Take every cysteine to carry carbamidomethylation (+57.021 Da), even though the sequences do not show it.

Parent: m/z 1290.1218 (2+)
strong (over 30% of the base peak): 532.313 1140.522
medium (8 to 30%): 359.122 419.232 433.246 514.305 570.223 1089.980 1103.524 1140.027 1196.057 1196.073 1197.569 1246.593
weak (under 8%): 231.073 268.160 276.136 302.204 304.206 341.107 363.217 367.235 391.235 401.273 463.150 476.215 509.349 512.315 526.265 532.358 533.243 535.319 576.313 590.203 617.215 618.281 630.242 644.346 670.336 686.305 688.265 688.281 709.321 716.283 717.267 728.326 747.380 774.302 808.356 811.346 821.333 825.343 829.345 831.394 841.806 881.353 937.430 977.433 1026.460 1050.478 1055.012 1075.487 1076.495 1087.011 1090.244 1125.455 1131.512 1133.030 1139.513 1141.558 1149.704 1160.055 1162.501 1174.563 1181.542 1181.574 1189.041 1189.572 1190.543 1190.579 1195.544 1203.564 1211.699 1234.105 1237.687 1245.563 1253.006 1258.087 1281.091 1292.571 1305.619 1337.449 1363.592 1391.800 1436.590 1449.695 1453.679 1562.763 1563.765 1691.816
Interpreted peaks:
m/z 302.204: y3 +LVA
m/z 401.273: y4 +V
m/z 433.246: b4
m/z 532.313: b5 +V
m/z 1075.487: b10
m/z 1449.695: b13 +LNF
m/z 1562.763: b14 +I
m/z 1691.816: b15 +E
m/z 512.315: y5-18
m/z 268.160: b3-18
m/z 514.305: b5-18
m/z 1281.091: precursor-18^2
m/z 341.107: internal END-18
m/z 359.122: internal END
m/z 419.232: internal TAFV
m/z 1076.495: b10 iso1
m/z 1563.765: b14 iso1
Proposed sequence: ITAFVPNDGCLNFIEENDEVLVA (confidence 90%)
Modified residues: only the fixed ones; Calculated mass: 2578.2261 Da; Precursor mass error: +1.1 ppm; Neutral mass: 2578.229 Da

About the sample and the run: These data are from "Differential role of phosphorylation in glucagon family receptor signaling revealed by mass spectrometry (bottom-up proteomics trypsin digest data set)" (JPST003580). Taxonomy: Homo sapiens. The digestion used trypsin.